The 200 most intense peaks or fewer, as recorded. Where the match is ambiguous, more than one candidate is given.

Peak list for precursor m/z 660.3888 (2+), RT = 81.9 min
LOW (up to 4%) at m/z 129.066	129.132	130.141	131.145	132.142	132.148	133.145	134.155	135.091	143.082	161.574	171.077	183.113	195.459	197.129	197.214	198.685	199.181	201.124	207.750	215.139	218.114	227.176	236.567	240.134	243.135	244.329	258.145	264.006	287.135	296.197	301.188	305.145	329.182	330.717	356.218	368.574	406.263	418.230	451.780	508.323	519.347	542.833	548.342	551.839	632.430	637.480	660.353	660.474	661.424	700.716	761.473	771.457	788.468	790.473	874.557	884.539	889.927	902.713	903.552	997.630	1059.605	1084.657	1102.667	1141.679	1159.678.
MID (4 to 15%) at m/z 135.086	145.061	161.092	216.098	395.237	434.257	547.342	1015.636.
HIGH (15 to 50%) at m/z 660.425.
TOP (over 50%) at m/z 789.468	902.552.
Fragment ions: internal GA 129.066; reporter ion 129.132; reporter ion 130.141; reporter ion 131.145; reporter ion 132.142; reporter ion 132.148; reporter ion 133.145; reporter ion 134.155; y2-H2O 143.082; internal SG 145.061; y2 161.092; internal IS-H2O 183.113; internal LI-CO 199.181; internal IS 201.124; internal IE-CO 215.139; internal SGA 216.098; y3 218.114; internal LI 227.176; internal ISG-H2O 240.134; internal IE 243.135; internal ISG 258.145; y4-H2O 287.135; y4 305.145; internal ISGA 329.182; internal LIE 356.218; a1 406.263; y5 418.230; b1 434.257; a2 519.347; b2 547.342; b2 isotope 548.342; a3 632.430; a4 761.473; b4-H2O 771.457; b4 789.468; b4 isotope 790.473; a5 874.557; b5-H2O 884.539; b5 902.552; b5 isotope 903.552; b6-H2O 997.630; b6 1015.636; b7-H2O 1084.657; b7 1102.667; b8-H2O 1141.679
Proposed peptide: [+304.2071]-ELIEIISGAA
Match confidence: 99%
PTMs: a TMTpro tag on the N-terminus
Elemental formula: C53[13C]7H103N11[15N]2O19
Calculated monoisotopic mass: 1318.7669 Da
Share of listed intensity explained: 81%
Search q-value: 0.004
Measured neutral mass: 1318.763 Da
Specificity: one end was not made by the enzyme
Stretches of unproven order: I3-E4

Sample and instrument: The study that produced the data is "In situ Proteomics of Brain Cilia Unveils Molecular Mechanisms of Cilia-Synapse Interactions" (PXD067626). Biological source: Mus musculus. Sample conditions: extract: streptavidin-enriched biotinylated proteins; fraction: fraction 5. Proteolysis: trypsin. Peptide fragmentation: HCD.